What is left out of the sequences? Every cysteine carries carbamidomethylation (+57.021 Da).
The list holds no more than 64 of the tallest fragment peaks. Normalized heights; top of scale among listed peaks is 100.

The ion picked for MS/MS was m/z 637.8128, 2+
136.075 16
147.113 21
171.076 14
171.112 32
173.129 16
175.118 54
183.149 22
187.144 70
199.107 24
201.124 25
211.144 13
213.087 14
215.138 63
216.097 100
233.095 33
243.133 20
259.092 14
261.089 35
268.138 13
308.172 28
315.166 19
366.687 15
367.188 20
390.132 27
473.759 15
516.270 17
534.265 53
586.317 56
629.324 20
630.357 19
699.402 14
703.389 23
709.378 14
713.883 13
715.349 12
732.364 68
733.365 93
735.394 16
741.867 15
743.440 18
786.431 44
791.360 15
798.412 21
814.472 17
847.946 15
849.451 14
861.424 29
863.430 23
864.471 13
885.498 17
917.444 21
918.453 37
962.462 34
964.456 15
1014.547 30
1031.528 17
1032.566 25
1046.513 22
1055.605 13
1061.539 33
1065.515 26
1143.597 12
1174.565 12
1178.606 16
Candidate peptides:
- MEEVSLPDNIK	0.99
Mods: none
Molecular formula: C54H91N13O20S
Theoretical neutral mass: 1273.6224 Da
Error: -8.9 ppm
Intensity explained: 17%
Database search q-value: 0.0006
Source protein: Prostaglandin reductase 2 (Ptgr2, A0A9J7G261)
Taxon: Cricetulus griseus
Measured neutral mass: 1273.611 Da
Order not fixed by the main ion series: P7-I10
Explained peaks: [(147.11, "y1"), (233.10, "a2"), (261.09, "b2"), (390.13, "b3"), (586.32, "y5"), (699.40, "y6"), (786.43, "y7"), (885.50, "y8"), (1014.55, "y9"), (1143.60, "y10")]
Further peaks fit a co-eluting peptide: TNVLGHLQQGGAPTPFDR, charge 3, m/z 636.66; its peaks: y1 175.12, b2 216.10, b3 315.17, y4 534.27, y6 732.36, y9 917.44

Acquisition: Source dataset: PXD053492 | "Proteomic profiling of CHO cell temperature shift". Sample organism: Cricetulus griseus. Sample conditions: strain: CHO-K1 (monoclonal antibody producing); material: cells; medium: SFM-II; treatment: temperature shift to 31 °C. The protease used was trypsin. Tandem mass spectra were obtained on Orbitrap Eclipse by means of HCD fragmentation.